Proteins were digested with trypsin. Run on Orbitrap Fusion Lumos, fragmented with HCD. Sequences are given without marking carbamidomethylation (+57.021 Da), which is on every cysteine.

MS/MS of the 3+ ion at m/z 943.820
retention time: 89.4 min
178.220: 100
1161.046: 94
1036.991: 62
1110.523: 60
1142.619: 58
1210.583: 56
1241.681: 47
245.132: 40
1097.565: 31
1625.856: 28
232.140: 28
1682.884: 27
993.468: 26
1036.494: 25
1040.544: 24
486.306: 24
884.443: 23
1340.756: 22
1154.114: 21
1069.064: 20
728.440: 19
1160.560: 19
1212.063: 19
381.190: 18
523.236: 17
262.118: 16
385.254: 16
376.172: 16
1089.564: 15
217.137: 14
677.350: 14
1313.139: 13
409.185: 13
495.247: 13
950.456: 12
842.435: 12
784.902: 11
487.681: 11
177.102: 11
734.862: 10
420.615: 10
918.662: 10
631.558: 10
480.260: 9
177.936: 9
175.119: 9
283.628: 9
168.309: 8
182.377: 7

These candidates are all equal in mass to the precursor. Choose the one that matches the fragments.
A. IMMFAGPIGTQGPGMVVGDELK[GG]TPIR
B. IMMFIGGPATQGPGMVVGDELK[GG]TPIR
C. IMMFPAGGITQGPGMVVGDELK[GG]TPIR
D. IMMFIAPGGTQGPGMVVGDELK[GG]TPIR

Answer B: IMMFIGGPATQGPGMVVGDELK[GG]TPIR. Compare the matched b and y ions: 13 for A, 16 for B, 13 for C and 14 for D.

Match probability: 99%
Interpreted peaks:
- y1, 175.119
- a2, 217.137
- b2, 245.132
- b3, 376.172
- y3, 385.254
- y4, 486.306
- a4, 495.247
- b4, 523.236
- y5, 728.440
- y19^2+, 1040.544
- y20^2+, 1069.064
- y21^2+, 1097.565
- y9, 1142.619
- y22^2+, 1154.114
- y10, 1241.681
- y11, 1340.756
- y14, 1625.856
- y15, 1682.884